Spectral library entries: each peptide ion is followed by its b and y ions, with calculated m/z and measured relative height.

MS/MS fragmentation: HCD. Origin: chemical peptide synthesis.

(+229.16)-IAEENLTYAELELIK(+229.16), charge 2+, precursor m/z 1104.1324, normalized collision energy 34
343.254	57	b1
376.276	100	y1
414.291	34	b2
489.360	43	y2
543.334	42	b3
602.444	45	y3
672.377	39	b4
731.486	26	y4
768.448	3	y11++
786.419	61	b5
844.570	26	y5
899.504	46	b6
973.613	20	y6
1000.551	47	b7
1044.650	29	y7
1163.615	24	b8
1207.714	22	y8
1234.652	26	b9
1308.761	25	y9
1363.694	32	b10
1421.845	8	y10
1476.778	14	b11
1535.888	10	y11
1605.821	24	b12
1664.931	7	y12
1718.905	11	b13
1793.973	5	y13
1831.989	6	b14
1865.010	12	y14

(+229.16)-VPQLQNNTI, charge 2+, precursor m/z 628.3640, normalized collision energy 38
132.102	5	y1
233.150	12	y2
329.239	100	b1
347.193	1	y3
426.291	6	b2
554.350	98	b3
667.434	56	b4
795.493	31	b5
909.536	13	b6
1023.578	5	b7

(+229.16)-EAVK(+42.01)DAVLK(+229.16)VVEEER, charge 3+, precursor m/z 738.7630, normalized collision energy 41
175.119	100	y1
304.162	100	y2
350.216	12	b4++
359.213	73	b1
407.729	13	b5++
430.250	79	b2
433.204	34	y3
443.248	4	b6++
529.318	71	b3
559.324	14	y7++
562.247	17	y4
615.866	14	y8++
661.315	18	y5
665.401	7	y9++
699.424	23	b4
700.919	63	y10++
727.953	45	b9++
758.433	11	y11++
760.384	26	y6
777.487	24	b10++
814.451	94	b5
827.021	9	b11++
843.485	10	y12++
885.488	43	b6
891.542	14	b12++
893.020	9	y13++
928.538	14	y14++
956.064	8	b13++
984.556	27	b7
1020.585	12	b14++
1097.640	16	b8
1117.641	12	y7
1230.725	12	y8
1329.794	5	y9
1400.831	5	y10
1515.858	4	y11

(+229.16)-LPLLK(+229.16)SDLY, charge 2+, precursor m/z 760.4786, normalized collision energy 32
343.254	64	b1
440.307	1	b2
512.370	7	b5++
553.391	4	b3
555.886	4	b6++
589.355	10	y8++
613.400	85	b7++
666.475	4	b4
669.942	20	b8++
854.482	10	y5
967.566	7	y6
1080.650	3	y7
1177.703	100	y8